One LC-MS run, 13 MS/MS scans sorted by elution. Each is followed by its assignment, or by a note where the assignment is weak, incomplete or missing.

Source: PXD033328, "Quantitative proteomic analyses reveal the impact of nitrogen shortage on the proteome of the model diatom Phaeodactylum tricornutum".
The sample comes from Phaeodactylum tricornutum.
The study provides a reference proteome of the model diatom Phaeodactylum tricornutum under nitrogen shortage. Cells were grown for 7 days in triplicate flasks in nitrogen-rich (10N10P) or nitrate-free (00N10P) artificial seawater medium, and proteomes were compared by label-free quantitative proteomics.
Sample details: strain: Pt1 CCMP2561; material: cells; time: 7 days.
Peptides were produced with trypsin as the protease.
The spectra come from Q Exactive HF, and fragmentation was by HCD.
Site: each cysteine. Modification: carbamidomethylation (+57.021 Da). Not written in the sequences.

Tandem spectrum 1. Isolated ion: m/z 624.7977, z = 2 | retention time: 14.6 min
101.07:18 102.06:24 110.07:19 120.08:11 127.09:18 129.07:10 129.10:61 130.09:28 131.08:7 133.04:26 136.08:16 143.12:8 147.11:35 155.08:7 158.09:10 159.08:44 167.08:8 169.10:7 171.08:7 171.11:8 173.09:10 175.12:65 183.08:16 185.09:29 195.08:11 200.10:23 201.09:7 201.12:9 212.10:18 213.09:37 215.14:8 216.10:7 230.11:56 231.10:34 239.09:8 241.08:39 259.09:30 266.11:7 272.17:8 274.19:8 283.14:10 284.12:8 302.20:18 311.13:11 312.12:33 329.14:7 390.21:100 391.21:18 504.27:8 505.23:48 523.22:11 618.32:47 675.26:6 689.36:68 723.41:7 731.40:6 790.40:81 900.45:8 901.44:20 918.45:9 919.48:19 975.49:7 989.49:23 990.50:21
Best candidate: EEAQTAIDSGAR at M+1
Confidence: confident
Assignments:
| m/z | ion |
|---|---|
| 390.21 | y4 |
| 790.40 | y8 |
| 689.36 | y7 |
| 175.12 | y1 |
| 230.11 | int QT |
| 505.23 | y5 |
| 618.32 | y6 |
| 241.08 | b2-18 |
| 231.10 | a2 |
| 312.12 | b3-18 |
| 259.09 | b2 |
| 102.06 | a1 |
| 200.10 | int AQ |
| 901.44 | y9-17 |
| 212.10 | int QT-18 |
| 101.07 | imm(Q) |
| 183.08 | int EA-18 |
| 311.13 | int EAQ-18 |
| 158.09 | y1-17 |
| 173.09 | int TA |
| 129.07 | int GA |
| 900.45 | y9-18 |
| 155.08 | int TA-18 |
| 216.10 | int SGA |
| 329.14 | int EAQ |
| 201.09 | int EA |

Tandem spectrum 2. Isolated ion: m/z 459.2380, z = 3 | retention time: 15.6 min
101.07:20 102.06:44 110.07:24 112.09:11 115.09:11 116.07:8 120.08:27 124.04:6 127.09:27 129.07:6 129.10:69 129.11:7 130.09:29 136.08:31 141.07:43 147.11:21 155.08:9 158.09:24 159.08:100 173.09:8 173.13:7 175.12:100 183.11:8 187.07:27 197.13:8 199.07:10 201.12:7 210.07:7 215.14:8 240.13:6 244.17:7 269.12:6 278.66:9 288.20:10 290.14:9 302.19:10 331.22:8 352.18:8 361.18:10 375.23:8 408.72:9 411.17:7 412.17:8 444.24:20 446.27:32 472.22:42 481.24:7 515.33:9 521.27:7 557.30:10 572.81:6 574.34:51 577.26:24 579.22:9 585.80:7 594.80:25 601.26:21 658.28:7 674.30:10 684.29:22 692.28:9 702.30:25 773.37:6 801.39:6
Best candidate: RAEDETVQASIR at M+1
Confidence: confident
Assignments:
| m/z | ion |
|---|---|
| 175.12 | y1 |
| 574.34 | y5 |
| 102.06 | imm(E) |
| 472.22 | b4 |
| 446.27 | y4 |
| 702.30 | b6 |
| 158.09 | y1-17 |
| 684.29 | b6-18 |
| 601.26 | b5 |
| 101.07 | imm(Q) |
| 112.09 | imm(R-17) |
| 288.20 | y2 |
| 557.30 | y5-17 |
| 278.66 | y5-18^2+ |
| 375.23 | y3 |
| 129.11 | a1 |

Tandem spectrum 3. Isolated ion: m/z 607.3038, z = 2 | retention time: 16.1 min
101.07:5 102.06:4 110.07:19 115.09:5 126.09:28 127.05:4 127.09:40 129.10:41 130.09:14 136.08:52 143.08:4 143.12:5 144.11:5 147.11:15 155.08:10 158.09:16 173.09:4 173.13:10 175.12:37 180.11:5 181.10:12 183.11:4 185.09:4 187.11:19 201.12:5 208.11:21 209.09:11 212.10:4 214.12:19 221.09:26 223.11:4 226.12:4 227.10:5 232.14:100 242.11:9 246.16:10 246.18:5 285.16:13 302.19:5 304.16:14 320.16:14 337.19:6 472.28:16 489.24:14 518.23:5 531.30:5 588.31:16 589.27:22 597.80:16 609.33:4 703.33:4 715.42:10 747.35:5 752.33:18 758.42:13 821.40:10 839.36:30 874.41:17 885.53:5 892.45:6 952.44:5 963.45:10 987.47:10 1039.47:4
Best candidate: QPIGNDVAADGR at M+1
Confidence: confident
Assignments:
| m/z | ion |
|---|---|
| 232.14 | y2 |
| 175.12 | y1 |
| 208.11 | b2-18 |
| 874.41 | y9 |
| 588.31 | y6 |
| 158.09 | y1-17 |
| 597.80 | p-18^2+ |
| 489.24 | y5 |
| 285.16 | int IGN |
| 209.09 | b2-17 |
| 987.47 | y10 |
| 963.45 | b10-18 |
| 101.07 | a1 |
| 703.33 | y7 |
| 226.12 | b2 |

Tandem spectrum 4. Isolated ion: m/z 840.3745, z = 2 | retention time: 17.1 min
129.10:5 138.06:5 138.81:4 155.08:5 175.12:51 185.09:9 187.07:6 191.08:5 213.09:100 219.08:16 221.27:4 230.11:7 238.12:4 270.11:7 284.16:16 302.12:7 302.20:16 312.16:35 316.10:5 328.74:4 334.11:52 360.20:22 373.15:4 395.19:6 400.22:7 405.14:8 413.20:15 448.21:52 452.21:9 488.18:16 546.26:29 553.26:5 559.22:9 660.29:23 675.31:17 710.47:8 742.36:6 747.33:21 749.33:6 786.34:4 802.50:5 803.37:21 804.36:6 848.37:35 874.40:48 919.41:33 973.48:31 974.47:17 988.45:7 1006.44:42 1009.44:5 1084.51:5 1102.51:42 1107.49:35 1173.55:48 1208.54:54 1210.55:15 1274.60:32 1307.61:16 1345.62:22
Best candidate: DAM(+15.99)ATAEVAQEGEANR at M+1
Confidence: confident
Assignments:
| m/z | ion |
|---|---|
| 334.11 | b3 |
| 175.12 | y1 |
| 874.40 | y8 |
| 1173.55 | y11 |
| 1102.51 | y10 |
| 1274.60 | y12 |
| 973.48 | y9 |
| 546.26 | y5 |
| 360.20 | y3 |
| 1345.62 | y13 |
| 803.37 | y7 |
| 675.31 | y6 |
| 488.18 | b5-18 |
| 219.08 | int AM(+15.99) |
| 559.22 | b6-18 |
| 405.14 | b4 |
| 270.11 | b3-64 |
| 187.07 | b2 |
| 316.10 | b3-18 |
| 191.08 | int AM(+15.99)-28 |
| 1084.51 | y10-18 |
| 786.34 | y7-17 |

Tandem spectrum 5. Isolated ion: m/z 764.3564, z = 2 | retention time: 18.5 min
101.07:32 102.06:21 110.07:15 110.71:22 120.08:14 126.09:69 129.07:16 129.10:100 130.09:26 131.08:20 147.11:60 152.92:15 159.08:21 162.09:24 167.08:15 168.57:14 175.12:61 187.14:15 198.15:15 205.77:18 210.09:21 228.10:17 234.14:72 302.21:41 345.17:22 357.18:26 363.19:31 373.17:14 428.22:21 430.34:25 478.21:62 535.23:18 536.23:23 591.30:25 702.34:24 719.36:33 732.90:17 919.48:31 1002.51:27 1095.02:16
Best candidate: ASSSQM(+15.99)SLQIDESK at M+1
Confidence: confident
Assignments:
| m/z | ion |
|---|---|
| 129.10 | y1-18 |
| 234.14 | y2 |
| 478.21 | y4 |
| 147.11 | y1 |
| 719.36 | y6 |
| 101.07 | imm(Q) |
| 363.19 | y3 |
| 1002.51 | y9-64 |
| 130.09 | y1-17 |
| 357.18 | int QID |
| 591.30 | y5 |
| 345.17 | y3-18 |
| 102.06 | imm(E) |
| 159.08 | b2 |
| 131.08 | a2 |
| 228.10 | b3-18 |

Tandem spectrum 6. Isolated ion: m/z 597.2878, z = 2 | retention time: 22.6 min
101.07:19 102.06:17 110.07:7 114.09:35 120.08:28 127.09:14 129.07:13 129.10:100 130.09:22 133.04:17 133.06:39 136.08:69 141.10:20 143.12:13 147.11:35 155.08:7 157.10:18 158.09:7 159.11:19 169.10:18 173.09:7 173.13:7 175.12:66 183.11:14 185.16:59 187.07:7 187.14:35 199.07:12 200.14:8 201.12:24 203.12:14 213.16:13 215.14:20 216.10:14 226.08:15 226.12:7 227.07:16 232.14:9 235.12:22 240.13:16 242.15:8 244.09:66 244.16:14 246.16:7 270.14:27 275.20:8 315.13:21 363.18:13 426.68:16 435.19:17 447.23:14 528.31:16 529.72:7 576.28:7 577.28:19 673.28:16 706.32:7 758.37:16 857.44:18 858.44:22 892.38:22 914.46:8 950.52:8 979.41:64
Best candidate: VLSGEECLER at M+2
Confidence: confident
Assignments:
| m/z | ion |
|---|---|
| 175.12 | y1 |
| 979.41 | y8 |
| 185.16 | a2 |
| 892.38 | y7 |
| 577.28 | y4 |
| 102.06 | imm(E) |
| 133.04 | imm(C(cam)) |
| 213.16 | b2 |
| 158.09 | y1-17 |
| 706.32 | y5 |

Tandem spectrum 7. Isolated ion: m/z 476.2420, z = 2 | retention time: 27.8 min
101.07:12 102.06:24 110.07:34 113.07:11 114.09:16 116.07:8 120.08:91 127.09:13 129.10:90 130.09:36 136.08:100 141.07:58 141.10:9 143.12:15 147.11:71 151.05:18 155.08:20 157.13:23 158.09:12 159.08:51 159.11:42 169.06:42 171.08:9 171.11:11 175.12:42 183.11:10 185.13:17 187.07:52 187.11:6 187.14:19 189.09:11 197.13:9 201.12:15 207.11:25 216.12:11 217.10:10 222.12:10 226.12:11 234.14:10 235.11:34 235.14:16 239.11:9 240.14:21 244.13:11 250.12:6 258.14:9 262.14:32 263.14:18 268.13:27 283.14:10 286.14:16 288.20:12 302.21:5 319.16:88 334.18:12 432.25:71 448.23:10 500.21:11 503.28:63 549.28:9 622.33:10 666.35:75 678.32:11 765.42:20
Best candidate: (+42.01)-GSVYALGDK
Confidence: fairly confident
Assignments:
| m/z | ion |
|---|---|
| 136.08 | imm(Y) |
| 129.10 | y1-18 |
| 319.16 | y3 |
| 666.35 | y6 |
| 432.25 | y4 |
| 147.11 | y1 |
| 503.28 | y5 |
| 187.07 | b2 |
| 159.08 | a2 |
| 159.11 | int SV-28 |
| 169.06 | b2-18 |
| 130.09 | y1-17 |
| 235.11 | int YA |
| 262.14 | y2 |
| 268.13 | b3-18 |
| 207.11 | int YA-28 |
| 157.13 | int AL-28 |
| 765.42 | y7 |
| 263.14 | int VY |
| 185.13 | int AL |
| 235.14 | int VY-28 |
| 286.14 | b3 |
| 143.12 | int LG-28 |
| 334.18 | int VYA |
| 244.13 | y2-18 |
| 171.11 | int LG |
| 258.14 | a3 |
| 187.11 | int SV |

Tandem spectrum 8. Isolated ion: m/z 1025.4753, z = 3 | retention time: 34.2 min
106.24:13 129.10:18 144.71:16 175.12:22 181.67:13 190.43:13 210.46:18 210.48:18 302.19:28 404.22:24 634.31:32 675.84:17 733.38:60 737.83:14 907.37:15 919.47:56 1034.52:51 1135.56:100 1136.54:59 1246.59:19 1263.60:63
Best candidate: VSTGTDSEKDTNASTDSIQTDSVVTEASAR at M+2
Confidence: fairly confident
Assignments:
| m/z | ion |
|---|---|
| 1135.56 | y11 |
| 1263.60 | y12 |
| 733.38 | y7 |
| 919.47 | y9 |
| 1034.52 | y10 |
| 634.31 | y6 |
| 404.22 | y4 |
| 175.12 | y1 |
| 1246.59 | y12-17 |

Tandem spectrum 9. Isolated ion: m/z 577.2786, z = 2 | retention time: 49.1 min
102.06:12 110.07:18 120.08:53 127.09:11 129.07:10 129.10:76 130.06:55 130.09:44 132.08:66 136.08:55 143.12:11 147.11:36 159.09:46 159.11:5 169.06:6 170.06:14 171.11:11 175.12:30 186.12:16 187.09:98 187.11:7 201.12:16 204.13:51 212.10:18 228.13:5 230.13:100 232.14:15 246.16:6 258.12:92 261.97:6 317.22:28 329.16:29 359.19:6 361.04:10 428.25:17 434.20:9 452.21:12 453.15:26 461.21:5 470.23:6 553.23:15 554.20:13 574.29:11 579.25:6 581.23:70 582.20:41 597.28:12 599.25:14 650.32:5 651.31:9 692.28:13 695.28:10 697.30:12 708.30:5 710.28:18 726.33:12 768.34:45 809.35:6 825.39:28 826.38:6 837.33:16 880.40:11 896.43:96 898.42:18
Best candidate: AWAVEEEIGK plus a sodium ion in place of a proton (+21.982 Da), site not determined
Confidence: fairly confident
Assignments:
| m/z | ion |
|---|---|
| 230.13 | a2 |
| 896.43 | y8 |
| 258.12 | b2 |
| 129.10 | y1-18 |
| 204.13 | y2 |
| 159.09 | imm(W) |
| 130.09 | y1-17 |
| 147.11 | y1 |
| 329.16 | b3 |
| 317.22 | y3 |
| 825.39 | y7 |
| 428.25 | y4-18 |
| 186.12 | y2-18 |
| 837.33 | b7 |
| 102.06 | imm(E) |
| 726.33 | y6 |
| 187.11 | y2-17 |
| 809.35 | a7 |
| 579.25 | b5 |
| 708.30 | b6 |

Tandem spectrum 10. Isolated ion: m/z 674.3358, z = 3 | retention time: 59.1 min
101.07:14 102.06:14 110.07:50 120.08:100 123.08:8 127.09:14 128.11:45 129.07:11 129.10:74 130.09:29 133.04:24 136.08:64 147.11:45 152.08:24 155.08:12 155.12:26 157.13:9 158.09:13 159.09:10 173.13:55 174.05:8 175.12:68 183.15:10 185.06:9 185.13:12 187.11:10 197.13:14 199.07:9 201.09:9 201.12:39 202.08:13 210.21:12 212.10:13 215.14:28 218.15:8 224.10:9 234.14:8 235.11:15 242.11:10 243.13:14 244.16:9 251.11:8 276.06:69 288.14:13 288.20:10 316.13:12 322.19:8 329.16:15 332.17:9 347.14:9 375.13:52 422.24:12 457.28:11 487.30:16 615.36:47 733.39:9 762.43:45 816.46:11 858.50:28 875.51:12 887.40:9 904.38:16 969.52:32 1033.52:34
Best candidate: KLDSDESEPGSLFQAQLR at M+1
Confidence: fairly confident
Assignments:
| m/z | ion |
|---|---|
| 120.08 | imm(F) |
| 175.12 | y1 |
| 615.36 | y5 |
| 762.43 | y6 |
| 904.38 | b8 |
| 487.30 | y4 |
| 102.06 | imm(E) |
| 101.07 | imm(Q) |
| 158.09 | y1-17 |
| 875.51 | y7 |
| 288.20 | y2 |

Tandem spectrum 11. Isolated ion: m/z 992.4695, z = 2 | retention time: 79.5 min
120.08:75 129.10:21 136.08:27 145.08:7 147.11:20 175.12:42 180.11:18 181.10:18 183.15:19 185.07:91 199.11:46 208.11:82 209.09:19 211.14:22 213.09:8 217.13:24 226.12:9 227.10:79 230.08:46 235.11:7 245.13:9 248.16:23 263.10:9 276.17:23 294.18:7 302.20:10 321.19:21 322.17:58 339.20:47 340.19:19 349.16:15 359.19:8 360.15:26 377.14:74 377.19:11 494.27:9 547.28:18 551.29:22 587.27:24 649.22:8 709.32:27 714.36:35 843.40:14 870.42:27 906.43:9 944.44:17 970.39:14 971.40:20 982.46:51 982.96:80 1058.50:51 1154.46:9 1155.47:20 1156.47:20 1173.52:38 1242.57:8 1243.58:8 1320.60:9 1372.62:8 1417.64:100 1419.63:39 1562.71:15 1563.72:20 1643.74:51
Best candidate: EGVNPLEGWEPSVPEGER at M+3
Confidence: tentative
Also possible: EGVN(+0.98)PLEGWEPSVPEGER at M+2 (doubtful)
Either deamidation, or the instrument picked a heavier isotope.
Assignments under the best match:
| m/z | ion |
|---|---|
| 982.46 | b9 |
| 175.12 | y1 |
| 870.42 | y8 |
| 587.27 | y5 |
| 1563.72 | y14-18 |
| 1243.58 | y11 isotope |
| 1242.57 | y11 |

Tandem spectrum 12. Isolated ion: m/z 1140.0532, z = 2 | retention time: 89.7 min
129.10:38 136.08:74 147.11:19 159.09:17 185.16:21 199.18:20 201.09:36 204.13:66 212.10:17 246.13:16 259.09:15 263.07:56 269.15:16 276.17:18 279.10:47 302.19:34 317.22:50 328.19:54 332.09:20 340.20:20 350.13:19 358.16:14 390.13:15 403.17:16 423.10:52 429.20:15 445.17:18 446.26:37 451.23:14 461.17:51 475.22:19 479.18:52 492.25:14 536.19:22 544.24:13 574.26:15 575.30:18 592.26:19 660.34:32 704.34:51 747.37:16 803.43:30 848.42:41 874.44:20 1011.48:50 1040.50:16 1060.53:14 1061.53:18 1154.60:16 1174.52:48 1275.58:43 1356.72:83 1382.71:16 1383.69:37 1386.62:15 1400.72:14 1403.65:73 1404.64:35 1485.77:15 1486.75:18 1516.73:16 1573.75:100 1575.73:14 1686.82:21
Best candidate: EAYDILGLQTYYTSGPTETR at M+1
Confidence: confident
Assignments:
| m/z | ion |
|---|---|
| 1573.75 | y14 |
| 136.08 | imm(Y) |
| 1403.65 | y12 |
| 479.18 | b4 |
| 461.17 | b4-18 |
| 1011.48 | y9 |
| 1174.52 | y10 |
| 1275.58 | y11 |
| 848.42 | y8 |
| 201.09 | b2 |
| 660.34 | y6 |
| 1686.82 | y15 |
| 592.26 | b5 |
| 350.13 | int AYD |
| 276.17 | y2 |
| 1516.73 | y13 |
| 747.37 | y7 |
| 429.20 | int PTET |
| 574.26 | b5-18 |
| 1386.62 | y12-17 |

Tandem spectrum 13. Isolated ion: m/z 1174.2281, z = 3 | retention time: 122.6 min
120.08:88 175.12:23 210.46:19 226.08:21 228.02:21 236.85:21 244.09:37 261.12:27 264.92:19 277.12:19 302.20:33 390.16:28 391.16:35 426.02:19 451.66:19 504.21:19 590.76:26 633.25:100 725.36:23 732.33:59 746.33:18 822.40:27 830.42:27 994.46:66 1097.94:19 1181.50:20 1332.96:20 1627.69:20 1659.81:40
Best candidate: M(+15.99)IDQIMRADFGYN(+0.98)APVWKQISESAQDFVSR at M+1
Confidence: doubtful
Also possible: NETDDSAM(+15.99)VLNSIADAVTKYGHGDLMDAPRVAK (doubtful); M(+15.99)IDQIMRADFGYNAPVWKQISESAQDFVSR at M+2 (doubtful); M(+15.99)IDQIMRADFGYNAPVWKQ(+0.98)ISESAQDFVSR at M+1 (doubtful)
Assignments under the best match:
| m/z | ion |
|---|---|
| 120.08 | imm(F) |
| 391.16 | int QDF |
| 822.40 | y7 |
| 261.12 | b2 |
| 175.12 | y1 |
| 504.21 | b4 |